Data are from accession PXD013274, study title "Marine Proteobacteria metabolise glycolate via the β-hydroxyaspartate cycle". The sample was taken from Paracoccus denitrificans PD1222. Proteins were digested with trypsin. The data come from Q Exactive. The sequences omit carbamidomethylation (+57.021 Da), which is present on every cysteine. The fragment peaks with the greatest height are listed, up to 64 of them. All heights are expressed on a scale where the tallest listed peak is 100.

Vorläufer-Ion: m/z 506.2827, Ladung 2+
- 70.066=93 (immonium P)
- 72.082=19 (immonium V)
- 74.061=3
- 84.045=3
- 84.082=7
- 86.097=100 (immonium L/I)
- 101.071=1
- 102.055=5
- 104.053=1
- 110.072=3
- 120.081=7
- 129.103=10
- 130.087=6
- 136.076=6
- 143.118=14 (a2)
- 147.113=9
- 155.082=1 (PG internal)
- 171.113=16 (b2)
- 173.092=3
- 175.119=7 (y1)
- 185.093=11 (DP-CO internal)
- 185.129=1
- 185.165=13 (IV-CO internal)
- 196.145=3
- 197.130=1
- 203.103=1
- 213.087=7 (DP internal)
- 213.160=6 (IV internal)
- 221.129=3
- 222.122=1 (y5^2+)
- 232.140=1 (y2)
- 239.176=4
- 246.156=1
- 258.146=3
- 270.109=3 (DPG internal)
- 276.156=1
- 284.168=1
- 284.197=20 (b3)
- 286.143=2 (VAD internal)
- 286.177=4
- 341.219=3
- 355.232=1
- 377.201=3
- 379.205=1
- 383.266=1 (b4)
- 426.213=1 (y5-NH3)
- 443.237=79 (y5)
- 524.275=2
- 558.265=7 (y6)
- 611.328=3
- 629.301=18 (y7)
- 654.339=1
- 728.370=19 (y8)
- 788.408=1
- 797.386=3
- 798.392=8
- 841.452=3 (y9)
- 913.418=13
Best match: GLIVADPGGGR
Certainty: near certain, 99%
Modifications: none
Molecular formula: C43H74N14O14
Calculated mass: 1010.5509 Da
Intensity explained: 78%
From protein: Pyruvate dehydrogenase complex repressor (Pden_2929, A1B669)
Residues: 62-72
Observed mass: 1010.551 Da
Order not shown by the fragments: G1-L2, P7-G9